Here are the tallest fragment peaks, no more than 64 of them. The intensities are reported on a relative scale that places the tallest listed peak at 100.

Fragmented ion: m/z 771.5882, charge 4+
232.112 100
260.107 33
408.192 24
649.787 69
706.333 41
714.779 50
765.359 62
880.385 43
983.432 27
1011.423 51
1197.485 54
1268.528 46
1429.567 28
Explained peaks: 408.192 y3 +TC[Carbamidomethyl]K, 765.359 y7, 880.385 y8 +D, 1011.423 y9 +M, 1197.485 y11 +GE, 1268.528 y12 +A, 714.779 y13²⁺ +C[Carbamidomethyl], 260.107 b2 +C[Carbamidomethyl]V, 983.432 b8, 649.787 b11²⁺ +VTD, 706.333 b12²⁺ +L, 232.112 a2
ID: C[Carbamidomethyl]VEAHKEEVTDLMLC[Carbamidomethyl]AGEMDGGKDTC[Carbamidomethyl]K
Estimated confidence: 0.90
Next best: none close
Molecular formula: C123H203N35O47S5
Explained intensity: 96%
Observed mass: 3082.324 Da
Residues whose order the peaks leave open: C1-V2, E3-E8, V9-D11, M13-L14, G17-E18, G21-D24, T25-K27

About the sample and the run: Sampled organism(s): Rattus norvegicus. Sample conditions: method: nanoLC-MS/MS, data-dependent acquisition, label-free. Digestion: trypsin.